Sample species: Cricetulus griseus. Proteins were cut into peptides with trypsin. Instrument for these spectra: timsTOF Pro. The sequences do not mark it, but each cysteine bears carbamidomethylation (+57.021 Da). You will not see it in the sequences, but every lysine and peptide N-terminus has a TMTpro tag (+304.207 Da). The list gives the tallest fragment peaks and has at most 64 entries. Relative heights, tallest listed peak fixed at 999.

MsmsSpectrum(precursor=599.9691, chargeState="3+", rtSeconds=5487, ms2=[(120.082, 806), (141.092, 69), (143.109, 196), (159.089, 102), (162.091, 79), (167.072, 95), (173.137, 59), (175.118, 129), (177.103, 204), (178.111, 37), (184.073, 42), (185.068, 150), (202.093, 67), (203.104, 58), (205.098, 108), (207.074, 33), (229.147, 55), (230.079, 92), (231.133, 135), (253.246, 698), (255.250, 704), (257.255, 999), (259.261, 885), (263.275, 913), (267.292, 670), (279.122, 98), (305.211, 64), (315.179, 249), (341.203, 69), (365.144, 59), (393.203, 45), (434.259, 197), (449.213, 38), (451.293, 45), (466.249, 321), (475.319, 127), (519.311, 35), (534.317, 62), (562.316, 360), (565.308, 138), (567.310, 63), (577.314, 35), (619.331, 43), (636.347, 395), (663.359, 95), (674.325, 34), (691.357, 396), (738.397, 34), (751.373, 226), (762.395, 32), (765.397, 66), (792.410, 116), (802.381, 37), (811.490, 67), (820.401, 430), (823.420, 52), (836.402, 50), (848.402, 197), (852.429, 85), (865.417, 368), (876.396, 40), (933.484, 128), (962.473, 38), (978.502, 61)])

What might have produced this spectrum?
EQEELNDAVGFSR
P(correct): 99%
Runners-up: none found

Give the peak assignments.
120.082 (Imm-F) | 175.118 (y1) | 434.259 (b1) | 449.213 (y4-NH3) | 534.317 (a2) | 562.316 (b2) | 565.308 (y5) | 636.347 (y6) | 663.359 (a3) | 691.357 (b3) | 751.373 (y7) | 792.410 (a4) | 820.401 (b4) | 865.417 (y8) | 933.484 (b5) | 978.502 (y9)

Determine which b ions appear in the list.
b1, b2, b3, b4 and b5.

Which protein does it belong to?
Poly(A)-specific ribonuclease PARN (Parn, A0A9J7GF52), residues 253 to 265 (not unique: other genes encoding it, 1).

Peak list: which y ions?
y1, y5, y6, y7, y8 and y9.